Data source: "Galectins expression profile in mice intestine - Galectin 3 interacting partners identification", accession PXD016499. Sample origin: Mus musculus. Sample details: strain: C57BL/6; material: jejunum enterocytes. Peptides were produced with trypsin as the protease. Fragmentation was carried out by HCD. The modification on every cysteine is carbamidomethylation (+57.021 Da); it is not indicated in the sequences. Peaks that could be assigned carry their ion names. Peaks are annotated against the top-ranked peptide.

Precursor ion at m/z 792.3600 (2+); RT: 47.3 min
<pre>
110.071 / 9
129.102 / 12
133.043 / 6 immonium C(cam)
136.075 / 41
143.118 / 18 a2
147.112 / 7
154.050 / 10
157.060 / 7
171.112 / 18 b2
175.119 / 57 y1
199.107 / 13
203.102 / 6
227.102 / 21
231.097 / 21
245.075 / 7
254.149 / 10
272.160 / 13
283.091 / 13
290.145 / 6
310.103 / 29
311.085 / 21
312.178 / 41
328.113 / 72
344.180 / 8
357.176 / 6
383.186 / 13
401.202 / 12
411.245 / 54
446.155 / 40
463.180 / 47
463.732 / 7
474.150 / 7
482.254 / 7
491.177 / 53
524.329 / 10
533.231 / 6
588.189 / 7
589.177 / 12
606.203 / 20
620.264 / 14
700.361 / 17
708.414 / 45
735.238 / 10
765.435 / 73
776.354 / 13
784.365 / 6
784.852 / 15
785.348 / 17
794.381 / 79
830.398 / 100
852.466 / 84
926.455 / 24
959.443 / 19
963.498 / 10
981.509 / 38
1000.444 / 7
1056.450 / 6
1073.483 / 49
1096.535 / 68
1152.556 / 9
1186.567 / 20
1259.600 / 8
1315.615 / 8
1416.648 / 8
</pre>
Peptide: GICQSEENGSFLSR (60%) / another sequence or form (40%)
Measured neutral mass: 1582.705 Da